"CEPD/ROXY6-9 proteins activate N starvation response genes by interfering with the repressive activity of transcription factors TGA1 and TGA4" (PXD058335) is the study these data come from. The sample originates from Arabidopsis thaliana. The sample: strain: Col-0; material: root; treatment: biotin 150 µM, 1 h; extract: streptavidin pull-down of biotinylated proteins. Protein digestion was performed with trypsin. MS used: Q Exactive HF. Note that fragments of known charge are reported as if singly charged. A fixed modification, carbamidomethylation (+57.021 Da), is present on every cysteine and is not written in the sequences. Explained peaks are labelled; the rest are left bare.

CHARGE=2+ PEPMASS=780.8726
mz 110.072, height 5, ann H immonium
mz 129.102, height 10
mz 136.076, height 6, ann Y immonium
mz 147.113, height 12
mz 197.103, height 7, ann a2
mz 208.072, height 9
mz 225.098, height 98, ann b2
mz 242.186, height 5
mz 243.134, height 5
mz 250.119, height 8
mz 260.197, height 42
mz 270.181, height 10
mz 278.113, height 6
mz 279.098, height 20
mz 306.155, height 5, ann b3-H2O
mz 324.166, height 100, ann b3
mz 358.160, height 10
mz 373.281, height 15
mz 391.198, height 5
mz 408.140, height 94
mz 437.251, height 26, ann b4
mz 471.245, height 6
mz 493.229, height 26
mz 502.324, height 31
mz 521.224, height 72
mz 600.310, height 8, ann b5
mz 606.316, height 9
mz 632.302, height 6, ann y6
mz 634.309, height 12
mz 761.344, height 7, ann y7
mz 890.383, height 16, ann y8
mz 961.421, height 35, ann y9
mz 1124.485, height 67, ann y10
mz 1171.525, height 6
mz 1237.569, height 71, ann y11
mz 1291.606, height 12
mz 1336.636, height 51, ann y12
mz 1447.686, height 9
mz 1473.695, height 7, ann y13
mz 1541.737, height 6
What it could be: {"SHVIYAEEEAAGT(fo)R": 0.80}
Precursor neutral mass: 1559.731 Da